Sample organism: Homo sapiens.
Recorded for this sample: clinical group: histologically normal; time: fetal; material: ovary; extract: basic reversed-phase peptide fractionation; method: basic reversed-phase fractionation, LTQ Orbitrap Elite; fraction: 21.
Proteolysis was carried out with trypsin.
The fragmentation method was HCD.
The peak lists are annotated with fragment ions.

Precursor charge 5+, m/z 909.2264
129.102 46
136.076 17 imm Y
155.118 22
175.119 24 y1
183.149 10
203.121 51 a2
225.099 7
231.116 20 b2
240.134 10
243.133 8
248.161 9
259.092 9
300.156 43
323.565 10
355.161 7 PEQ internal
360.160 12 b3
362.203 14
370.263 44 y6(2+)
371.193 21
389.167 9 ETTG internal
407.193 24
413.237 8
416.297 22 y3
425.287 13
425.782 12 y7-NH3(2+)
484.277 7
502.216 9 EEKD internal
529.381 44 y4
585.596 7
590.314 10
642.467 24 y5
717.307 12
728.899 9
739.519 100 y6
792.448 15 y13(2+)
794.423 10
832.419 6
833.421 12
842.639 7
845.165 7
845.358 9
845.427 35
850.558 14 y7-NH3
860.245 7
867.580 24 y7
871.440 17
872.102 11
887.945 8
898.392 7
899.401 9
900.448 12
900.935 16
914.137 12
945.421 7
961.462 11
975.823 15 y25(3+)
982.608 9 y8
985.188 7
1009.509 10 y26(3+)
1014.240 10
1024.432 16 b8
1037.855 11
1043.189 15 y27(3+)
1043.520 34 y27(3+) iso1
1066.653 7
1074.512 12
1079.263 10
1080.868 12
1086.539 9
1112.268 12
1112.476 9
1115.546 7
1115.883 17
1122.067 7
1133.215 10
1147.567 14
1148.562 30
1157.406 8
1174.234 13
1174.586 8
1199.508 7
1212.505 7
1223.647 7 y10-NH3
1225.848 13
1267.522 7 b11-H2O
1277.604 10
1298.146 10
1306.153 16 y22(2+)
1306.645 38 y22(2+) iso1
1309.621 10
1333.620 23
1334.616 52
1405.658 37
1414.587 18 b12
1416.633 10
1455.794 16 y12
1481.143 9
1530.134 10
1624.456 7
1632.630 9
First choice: VMEEKDEYSSSETTGEKPEQNDDDTIKSQEEDQPIIIKR picked at isotope +1
Match confidence: highly likely
Mods: none; Molecular formula: C188H302N50O78S; Calculated monoisotopic mass: 4540.0923 Da; Intensity explained: 41%; Taxon: Homo sapiens; Measured neutral mass: 4541.096 Da (M+1 peak)